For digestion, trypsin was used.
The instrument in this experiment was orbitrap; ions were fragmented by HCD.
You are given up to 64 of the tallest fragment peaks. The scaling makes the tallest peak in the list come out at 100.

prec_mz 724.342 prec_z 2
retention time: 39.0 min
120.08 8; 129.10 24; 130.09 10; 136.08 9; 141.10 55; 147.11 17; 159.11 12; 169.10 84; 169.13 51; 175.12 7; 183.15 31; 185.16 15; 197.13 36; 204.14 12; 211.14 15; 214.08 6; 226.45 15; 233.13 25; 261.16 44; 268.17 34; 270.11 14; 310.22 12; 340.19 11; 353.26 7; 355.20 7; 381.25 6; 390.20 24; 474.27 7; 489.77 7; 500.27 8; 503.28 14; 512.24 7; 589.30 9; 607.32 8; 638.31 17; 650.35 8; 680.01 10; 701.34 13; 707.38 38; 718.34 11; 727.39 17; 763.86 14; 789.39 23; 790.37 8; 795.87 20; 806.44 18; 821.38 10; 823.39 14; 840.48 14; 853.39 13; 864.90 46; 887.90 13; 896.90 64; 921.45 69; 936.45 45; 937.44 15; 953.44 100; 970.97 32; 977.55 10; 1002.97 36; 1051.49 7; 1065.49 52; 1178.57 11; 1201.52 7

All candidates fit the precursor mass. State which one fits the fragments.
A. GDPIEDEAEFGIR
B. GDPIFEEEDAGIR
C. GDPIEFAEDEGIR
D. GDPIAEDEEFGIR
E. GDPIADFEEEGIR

The answer is C, GDPIEFAEDEGIR. Series b and y, matched ions: 7 for A, 6 for B, 11 for C, 5 for D and 6 for E.

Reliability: confident
Ion assignments: imm F 120.08 | y1 175.12 | b3 270.11 | y4 474.27 | b5 512.24 | y5 589.30 | y11++ 638.31 | y6 718.34 | y7 789.39 | y8 936.45 | y9 1065.49 | y10 1178.57